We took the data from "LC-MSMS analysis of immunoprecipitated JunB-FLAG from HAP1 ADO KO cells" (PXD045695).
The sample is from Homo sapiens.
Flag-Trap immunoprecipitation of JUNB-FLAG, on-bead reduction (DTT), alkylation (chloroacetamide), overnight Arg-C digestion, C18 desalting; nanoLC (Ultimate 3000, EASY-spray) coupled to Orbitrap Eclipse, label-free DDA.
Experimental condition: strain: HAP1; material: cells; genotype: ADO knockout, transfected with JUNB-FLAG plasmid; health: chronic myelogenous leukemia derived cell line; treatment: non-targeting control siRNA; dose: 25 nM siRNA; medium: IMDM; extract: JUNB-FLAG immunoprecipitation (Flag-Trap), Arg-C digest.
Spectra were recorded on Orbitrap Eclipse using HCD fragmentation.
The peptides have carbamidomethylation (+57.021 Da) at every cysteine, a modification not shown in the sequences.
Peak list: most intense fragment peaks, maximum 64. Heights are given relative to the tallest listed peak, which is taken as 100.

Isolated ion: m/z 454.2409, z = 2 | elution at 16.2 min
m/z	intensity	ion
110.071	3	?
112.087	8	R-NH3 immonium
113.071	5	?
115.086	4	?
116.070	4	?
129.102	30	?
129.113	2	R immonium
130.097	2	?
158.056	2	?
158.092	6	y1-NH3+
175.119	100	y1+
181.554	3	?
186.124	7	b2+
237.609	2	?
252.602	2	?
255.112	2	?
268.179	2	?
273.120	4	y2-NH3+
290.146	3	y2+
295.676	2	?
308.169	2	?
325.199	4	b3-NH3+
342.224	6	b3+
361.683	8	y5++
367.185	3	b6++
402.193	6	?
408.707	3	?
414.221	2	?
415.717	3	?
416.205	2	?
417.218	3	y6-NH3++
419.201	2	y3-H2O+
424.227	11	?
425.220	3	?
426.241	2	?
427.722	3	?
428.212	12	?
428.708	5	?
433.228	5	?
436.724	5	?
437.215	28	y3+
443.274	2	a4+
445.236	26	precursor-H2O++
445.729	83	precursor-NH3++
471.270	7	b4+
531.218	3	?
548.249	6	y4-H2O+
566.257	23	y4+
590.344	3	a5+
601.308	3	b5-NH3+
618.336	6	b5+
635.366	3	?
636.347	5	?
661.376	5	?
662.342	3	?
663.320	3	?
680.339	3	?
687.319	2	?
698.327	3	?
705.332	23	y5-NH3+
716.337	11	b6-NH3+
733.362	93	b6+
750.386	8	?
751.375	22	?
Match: GKREFDR (very strong, 99%)
Calculated monoisotopic mass: 906.4672 Da
Bond coverage: 5 of 6
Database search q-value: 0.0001
Source protein: SERPINE1 mRNA-binding protein 1 (SERBP1, Q8NC51)
Measured neutral mass: 906.467 Da
Order not shown by the fragments: G1-K2